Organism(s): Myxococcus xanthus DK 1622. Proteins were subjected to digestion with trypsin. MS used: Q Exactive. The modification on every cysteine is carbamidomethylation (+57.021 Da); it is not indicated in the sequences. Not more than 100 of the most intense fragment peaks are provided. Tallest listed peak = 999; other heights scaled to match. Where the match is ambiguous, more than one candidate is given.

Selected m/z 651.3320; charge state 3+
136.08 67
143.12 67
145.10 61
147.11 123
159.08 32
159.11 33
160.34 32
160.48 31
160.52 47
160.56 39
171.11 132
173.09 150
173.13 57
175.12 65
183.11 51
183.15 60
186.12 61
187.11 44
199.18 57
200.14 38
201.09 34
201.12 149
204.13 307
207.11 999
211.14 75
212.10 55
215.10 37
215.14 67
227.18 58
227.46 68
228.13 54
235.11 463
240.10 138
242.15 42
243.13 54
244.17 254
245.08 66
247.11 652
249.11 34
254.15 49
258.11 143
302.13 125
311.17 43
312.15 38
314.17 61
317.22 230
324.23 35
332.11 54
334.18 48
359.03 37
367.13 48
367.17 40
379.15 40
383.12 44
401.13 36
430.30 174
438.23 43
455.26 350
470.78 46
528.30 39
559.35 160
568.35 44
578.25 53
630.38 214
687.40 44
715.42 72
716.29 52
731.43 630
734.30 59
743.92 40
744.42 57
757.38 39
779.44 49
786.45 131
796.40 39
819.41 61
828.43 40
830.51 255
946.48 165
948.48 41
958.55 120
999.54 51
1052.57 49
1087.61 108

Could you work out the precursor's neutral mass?
In daltons, 1950.974, from (m/z − 1.00728) × 3.

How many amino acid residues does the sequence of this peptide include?
Number of residues: 18.

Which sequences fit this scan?
SFVDESSIEQVTAELLGK, 0.99

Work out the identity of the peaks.
int LG-CO: 143.12
int TA-CO: 145.10
y1+: 147.11
y3++: 159.11
int LG: 171.11
int TA: 173.09
int SI-CO: 173.13
int SI-H2O: 183.11
y2-H2O+: 186.12
y2-NH3+: 187.11
int LL-CO: 199.18
int QV-CO: 200.14
int AE: 201.09
int SI: 201.12
y2+: 204.13
a2+: 207.11
int VD: 215.10
int IE-CO: 215.14
int LL: 227.18
int QV: 228.13
b2+: 235.11
int EQ-H2O: 240.10
int IE: 243.13
int DE: 245.08
int EQ: 258.11
int TAE: 302.13
int AEL: 314.17
y3+: 317.22
int DES: 332.11
b3+: 334.18
y4+: 430.30
y9-H2O++: 470.78
y5+: 559.35
b5+: 578.25
y6+: 630.38
y7+: 731.43
b7-H2O+: 734.30
y8+: 830.51
y9+: 958.55
y10+: 1087.61

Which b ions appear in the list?
b2, b3 and b5.

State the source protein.
Polyketide synthase type I (MXAN_4300, Q1D4E8), residues 1383 to 1400.

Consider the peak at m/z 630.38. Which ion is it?
The ion y6+ accounts for m/z 630.38: the last 6 residues (AELLGK), charge 1+.

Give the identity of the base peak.
m/z 207.11: a2+, the first 2 residues (SF), charge 1+, minus CO.